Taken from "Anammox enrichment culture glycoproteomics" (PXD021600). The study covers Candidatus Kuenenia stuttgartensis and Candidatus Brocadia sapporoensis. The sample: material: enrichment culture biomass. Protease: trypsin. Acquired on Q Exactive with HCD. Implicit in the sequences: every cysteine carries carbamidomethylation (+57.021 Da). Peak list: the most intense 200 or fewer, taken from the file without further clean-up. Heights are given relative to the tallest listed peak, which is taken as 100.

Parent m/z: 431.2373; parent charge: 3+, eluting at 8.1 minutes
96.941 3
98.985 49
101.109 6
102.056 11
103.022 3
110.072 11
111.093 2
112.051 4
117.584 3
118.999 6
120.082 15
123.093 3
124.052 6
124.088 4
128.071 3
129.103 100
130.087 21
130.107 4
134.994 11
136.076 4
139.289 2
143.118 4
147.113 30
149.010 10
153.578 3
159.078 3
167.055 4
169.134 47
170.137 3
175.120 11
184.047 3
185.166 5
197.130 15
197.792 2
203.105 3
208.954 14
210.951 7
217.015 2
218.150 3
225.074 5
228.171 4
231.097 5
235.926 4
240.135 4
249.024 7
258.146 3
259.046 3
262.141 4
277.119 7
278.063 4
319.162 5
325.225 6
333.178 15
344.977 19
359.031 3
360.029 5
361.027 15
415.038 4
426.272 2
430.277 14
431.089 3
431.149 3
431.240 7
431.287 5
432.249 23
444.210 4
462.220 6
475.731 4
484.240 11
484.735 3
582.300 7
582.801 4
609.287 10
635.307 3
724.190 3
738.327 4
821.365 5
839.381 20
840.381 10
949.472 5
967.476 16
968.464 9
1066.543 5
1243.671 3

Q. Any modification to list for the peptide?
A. No modification to report.

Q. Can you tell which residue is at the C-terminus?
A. Residue: lysine (K).

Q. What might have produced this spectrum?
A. KPVKTEFEGEK (secure)

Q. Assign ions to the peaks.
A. y1-H2O+ at 129.103, y1+ at 147.113, y1-NH3+ at 130.087, y7+ at 839.381, y8+ at 967.476, imm F at 120.082, y3+ at 333.178, y8++ at 484.240, imm E at 102.056, y5+ at 609.287, y7+ M+1 at 840.381, y10++ at 582.300, a1+ at 101.109, b3+ at 325.225, y4+ at 462.220, y8-H2O+ at 949.472, y9+ at 1066.543, y7-H2O+ at 821.365, y4-H2O+ at 444.210, y6+ at 738.327, y10++ M+1 at 582.801, y8-NH3++ at 475.731, y1-H2O+ M+1 at 130.107, y2-H2O+ at 258.146, PVKT internal at 426.272

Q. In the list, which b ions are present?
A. b3.

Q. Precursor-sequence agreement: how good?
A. The expected m/z is 431.2346, making the error +6.3 ppm.

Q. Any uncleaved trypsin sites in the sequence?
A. 1: after K4.